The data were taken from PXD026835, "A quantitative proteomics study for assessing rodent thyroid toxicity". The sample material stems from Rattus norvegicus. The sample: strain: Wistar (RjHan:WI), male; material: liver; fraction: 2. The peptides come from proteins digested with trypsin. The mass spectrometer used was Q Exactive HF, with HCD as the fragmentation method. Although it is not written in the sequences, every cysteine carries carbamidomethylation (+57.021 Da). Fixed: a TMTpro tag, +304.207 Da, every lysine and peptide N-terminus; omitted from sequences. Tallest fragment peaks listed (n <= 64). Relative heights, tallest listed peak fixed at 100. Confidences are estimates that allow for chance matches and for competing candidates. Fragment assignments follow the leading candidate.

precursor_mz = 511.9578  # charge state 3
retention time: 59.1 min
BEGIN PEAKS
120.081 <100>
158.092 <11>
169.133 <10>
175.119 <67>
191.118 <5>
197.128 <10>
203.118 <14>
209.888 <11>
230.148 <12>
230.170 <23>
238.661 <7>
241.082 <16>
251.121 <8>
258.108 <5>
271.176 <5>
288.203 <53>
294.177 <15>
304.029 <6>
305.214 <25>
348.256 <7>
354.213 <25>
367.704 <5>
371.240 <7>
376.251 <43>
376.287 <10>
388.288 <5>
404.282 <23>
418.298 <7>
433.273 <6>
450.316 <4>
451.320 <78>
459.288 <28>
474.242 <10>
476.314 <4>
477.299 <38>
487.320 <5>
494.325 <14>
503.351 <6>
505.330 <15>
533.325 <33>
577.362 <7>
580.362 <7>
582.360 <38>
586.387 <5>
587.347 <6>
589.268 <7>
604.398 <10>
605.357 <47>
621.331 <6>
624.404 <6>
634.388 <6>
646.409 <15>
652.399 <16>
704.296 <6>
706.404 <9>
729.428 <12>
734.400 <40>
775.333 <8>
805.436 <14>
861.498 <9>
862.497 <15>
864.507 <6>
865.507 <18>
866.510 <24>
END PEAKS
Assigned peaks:
y1: 451.32
y2: 582.36
y3: 729.43
b1: 376.25
b2: 477.30
b3: 605.36
b4: 734.40
b5: 805.44
b2-H2O: 459.29
b3-H2O: 587.35
a1: 348.26
a3: 577.36
a4: 706.40
int(QE): 258.11
imm(F): 120.08
whole tag: 305.21
Putative peptide: ATQEAFMK
Match probability: 0.99
Molecular formula: C56[13C]14H114N12[15N]4O19S
Monoisotopic mass: 1532.8518 Da
Precursor mass error: -0.1 ppm
Backbone bonds with an ion: 7 of 7
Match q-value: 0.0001
Protein match: Fructose-bisphosphate aldolase B (Aldob, P00884)
Location: 323-330